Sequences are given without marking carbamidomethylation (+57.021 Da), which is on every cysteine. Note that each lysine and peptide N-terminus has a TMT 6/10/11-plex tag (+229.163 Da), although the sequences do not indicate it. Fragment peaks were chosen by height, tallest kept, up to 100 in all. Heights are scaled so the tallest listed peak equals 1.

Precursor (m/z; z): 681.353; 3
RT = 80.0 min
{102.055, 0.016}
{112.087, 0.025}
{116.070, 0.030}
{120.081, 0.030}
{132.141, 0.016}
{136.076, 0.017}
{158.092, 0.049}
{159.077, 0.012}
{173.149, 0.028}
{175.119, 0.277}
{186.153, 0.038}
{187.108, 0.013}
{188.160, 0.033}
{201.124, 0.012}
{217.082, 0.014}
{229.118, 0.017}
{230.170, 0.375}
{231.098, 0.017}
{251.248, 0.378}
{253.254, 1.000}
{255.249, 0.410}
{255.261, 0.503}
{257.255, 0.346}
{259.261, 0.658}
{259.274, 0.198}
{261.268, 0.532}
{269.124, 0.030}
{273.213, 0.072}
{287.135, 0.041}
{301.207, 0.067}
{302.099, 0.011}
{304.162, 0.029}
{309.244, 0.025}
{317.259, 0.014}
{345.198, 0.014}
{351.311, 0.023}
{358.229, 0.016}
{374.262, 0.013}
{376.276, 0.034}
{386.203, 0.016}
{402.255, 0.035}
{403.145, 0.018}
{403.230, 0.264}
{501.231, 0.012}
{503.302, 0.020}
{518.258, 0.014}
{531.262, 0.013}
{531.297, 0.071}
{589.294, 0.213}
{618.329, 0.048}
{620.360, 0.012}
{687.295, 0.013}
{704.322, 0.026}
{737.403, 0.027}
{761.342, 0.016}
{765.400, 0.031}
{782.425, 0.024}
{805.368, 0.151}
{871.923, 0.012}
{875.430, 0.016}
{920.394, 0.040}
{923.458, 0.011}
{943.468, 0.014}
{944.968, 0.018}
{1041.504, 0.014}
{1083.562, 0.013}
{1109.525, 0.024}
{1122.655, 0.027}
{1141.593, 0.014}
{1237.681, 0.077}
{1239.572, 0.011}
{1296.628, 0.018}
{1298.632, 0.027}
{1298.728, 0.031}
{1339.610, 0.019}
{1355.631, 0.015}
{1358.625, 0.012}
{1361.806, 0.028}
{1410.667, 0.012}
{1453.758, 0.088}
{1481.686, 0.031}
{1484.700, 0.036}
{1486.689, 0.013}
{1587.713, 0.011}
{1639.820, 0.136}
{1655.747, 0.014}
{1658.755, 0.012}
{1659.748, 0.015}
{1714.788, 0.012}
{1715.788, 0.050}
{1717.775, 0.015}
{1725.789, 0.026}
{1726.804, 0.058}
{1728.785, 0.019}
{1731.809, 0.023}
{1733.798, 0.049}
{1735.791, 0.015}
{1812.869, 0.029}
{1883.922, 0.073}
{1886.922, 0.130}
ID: ATESFKDTDADVER
Certainty: confident
Share of listed intensity explained: 30%
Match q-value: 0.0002
Protein match: Major vault protein (MGAL_10B062589, A0A8B6C847)
Protein's organism: Mytilus galloprovincialis
Identified fragments: whole tag 230.17, y1 175.12, y3 403.23, y5 589.29, y7 805.37, b11 1639.82, b9 1453.76, b7 1237.68, a1 273.21, b3 531.30, b1 301.21, y1-NH3 158.09, b4 618.33, y2-NH3 287.14, y8 920.39, b2 402.26, b5 765.40, imm. F 120.08, y2 304.16, b6 1122.66, a5 737.40, y6 704.32, imm. R-NH3 112.09, a3 503.30, DTDA internal 403.15, y3-NH3 386.20, imm. E 102.06, y4 518.26, y6-NH3 687.30, a2 374.26, FKD internal 620.36, y4-NH3 501.23, DAD internal 302.10

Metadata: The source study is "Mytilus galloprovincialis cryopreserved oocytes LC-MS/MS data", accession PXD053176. Biological source: Mytilus galloprovincialis. Recorded for this sample: material: oocytes; multiplexed conditions: seawater control, DMSO 1.5 M, ethylene glycol 1.5 M, each cryoprotectant with flash freezing or monitored slow freezing; fraction: 3. The peptides come from proteins digested with trypsin. The instrument used was LTQ Orbitrap Elite.